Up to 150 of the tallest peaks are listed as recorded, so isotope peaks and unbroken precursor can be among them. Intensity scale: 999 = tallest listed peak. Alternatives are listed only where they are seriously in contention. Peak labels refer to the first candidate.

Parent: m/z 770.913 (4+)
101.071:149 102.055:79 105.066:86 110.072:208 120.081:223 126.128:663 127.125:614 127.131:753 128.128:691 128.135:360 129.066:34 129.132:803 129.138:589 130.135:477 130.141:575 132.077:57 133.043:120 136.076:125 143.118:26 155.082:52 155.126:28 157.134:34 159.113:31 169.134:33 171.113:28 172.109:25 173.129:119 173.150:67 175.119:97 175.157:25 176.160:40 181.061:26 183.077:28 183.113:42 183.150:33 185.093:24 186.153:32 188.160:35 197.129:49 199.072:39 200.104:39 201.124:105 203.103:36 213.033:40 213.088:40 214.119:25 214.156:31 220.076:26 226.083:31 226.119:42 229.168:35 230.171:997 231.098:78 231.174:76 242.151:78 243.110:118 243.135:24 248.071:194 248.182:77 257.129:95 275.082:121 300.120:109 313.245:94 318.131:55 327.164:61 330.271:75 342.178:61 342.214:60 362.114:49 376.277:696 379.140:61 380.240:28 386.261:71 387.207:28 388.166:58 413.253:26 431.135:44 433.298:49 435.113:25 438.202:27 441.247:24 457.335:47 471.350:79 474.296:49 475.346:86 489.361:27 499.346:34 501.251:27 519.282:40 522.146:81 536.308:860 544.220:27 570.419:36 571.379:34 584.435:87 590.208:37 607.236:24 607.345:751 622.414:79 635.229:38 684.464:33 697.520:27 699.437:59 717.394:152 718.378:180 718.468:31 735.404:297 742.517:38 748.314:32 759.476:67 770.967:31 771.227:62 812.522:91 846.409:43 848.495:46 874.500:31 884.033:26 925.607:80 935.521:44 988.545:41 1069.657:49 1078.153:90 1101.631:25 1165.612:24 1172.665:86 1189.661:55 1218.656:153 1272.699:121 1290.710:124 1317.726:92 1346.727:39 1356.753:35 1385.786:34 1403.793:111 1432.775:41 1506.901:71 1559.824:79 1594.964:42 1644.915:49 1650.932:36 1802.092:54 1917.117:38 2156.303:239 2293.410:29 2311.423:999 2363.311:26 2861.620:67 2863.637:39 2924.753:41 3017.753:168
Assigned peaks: Q immonium = 101.071, E immonium = 102.055, tag reporter = 126.128, tag reporter = 127.125, tag reporter = 127.131, tag reporter = 128.128, tag reporter = 128.135, tag reporter = 129.132, tag reporter = 129.138, tag reporter = 130.135, tag reporter = 130.141, C(cam) immonium = 133.043, a2 = 220.076, intact tag = 230.171, intact tag isotope = 231.174, b2 = 248.071, int(TES-H2O) = 300.120, int(TES) = 318.131, int(VNQ) = 342.178, b3 = 362.114, y1 = 376.277, int(C(+57.02)LL) = 387.207, int(NC(+57.02)L) = 388.166, int(C(+57.02)NC(+57.02)) = 435.113, int(NC(+57.02)LL) = 501.251, y2-NH3 = 519.282, b4 = 522.146, y2 = 536.308, int(LK(+229.16)V) = 570.419, int(K(+229.16)VN) = 571.379, int(LLK(+229.16)) = 584.435, a5 = 607.236, y3 = 607.345, b5 = 635.229, int(LK(+229.16)VN) = 684.464, int(LLLK(+229.16)) = 697.520, int(K(+229.16)VNQ) = 699.437, y4-H2O = 717.394, y4-NH3 = 718.378, y4 = 735.404, b6 = 748.314, y5 = 848.495, y6 = 935.521, y16-H2O++ = 1101.631, y8 = 1165.612, b8 = 1218.656, b9 = 1317.726, b11 = 1559.824
Proposed peptide: SC(+57.02)NC(+57.02)LLLK(+229.16)VNQIGSVTESLQAC(+57.02)K(+229.16) [99%]
Elemental formula: C124[13C]8H228N34[15N]2O41S3
Calculated monoisotopic mass: 3079.6234 Da
Backbone bonds with an ion: 15 of 22
From protein: Alpha-enolase (ENO1, P06733)
Residues: 336-358
Neutral mass: 3079.623 Da

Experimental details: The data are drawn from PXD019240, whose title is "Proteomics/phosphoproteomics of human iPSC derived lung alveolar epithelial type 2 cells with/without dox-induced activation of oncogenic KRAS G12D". Source species: Homo sapiens. The proteins underwent trypsin digestion. Measured on Q Exactive HF-X. Note that fragments of known charge are reported as if singly charged.